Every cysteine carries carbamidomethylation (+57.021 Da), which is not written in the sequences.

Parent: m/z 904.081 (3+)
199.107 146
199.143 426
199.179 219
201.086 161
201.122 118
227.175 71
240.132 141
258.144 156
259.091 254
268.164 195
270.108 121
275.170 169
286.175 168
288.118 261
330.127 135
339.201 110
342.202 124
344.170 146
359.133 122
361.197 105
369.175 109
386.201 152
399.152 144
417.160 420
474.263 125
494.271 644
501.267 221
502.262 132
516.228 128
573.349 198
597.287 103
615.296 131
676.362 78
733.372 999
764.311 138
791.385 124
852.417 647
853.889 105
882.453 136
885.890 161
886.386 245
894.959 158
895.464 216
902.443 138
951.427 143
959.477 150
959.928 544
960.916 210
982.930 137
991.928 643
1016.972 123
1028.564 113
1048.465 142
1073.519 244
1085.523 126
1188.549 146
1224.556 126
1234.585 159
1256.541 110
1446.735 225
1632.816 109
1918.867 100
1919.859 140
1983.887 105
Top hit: VVSAEEIPDGWM[Oxidation]GLDNGPETTAQQK and a sodium ion in place of a proton (+21.982 Da), position not fixed by the fragments 35%; or something unlisted 65%
Observed mass: 2709.221 Da
Ion assignments:
199.107 146 ?
199.143 426 b(2)
199.179 219 ?
201.086 161 ?
201.122 118 ?
227.175 71 ?
240.132 141 ?
258.144 156 y(2)-NH3
259.091 254 ?
268.164 195 b(3)-H2O
270.108 121 int. PDG
275.170 169 y(2)
286.175 168 b(3)
288.118 261 int. SAE
330.127 135 int. AEE
339.201 110 b(4)-H2O
342.202 124 ?
344.170 146 ?
359.133 122 int. DGW
361.197 105 ?
369.175 109 ?
386.201 152 y(3)-NH3
399.152 144 ?
417.160 420 int. SAEE
474.263 125 y(4)
494.271 644 ?
501.267 221 ?
502.262 132 ?
516.228 128 ?
573.349 198 ?
597.287 103 b(6)-H2O
615.296 131 b(6)
676.362 78 y(6)
733.372 999 ?
764.311 138 ?
791.385 124 ?
852.417 647 ?
853.889 105 y(16)-CH4SO²⁺
882.453 136 ?
885.890 161 y(16)²⁺
886.386 245 y(16)²⁺ 13C
894.959 158 ?
895.464 216 ?
902.443 138 y(8)
951.427 143 ?
959.477 150 y(9)
959.928 544 y(18)-CH4SO²⁺
960.916 210 ?
982.930 137 y(18)-H2O²⁺
991.928 643 y(18)²⁺
1016.972 123 ?
1028.564 113 ?
1048.465 142 y(19)²⁺
1073.519 244 y(10)
1085.523 126 ?
1188.549 146 ?
1224.556 126 ?
1234.585 159 ?
1256.541 110 y(23)²⁺
1446.735 225 ?
1632.816 109 ?
1918.867 100 ?
1919.859 140 ?
1983.887 105 ?

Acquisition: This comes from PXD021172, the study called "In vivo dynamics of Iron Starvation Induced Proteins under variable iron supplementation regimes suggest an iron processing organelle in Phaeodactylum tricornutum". Material from Phaeodactylum tricornutum was analysed. Experimental condition: material: cells. Enzyme: trypsin. Mass spectrometer: Q Exactive Plus.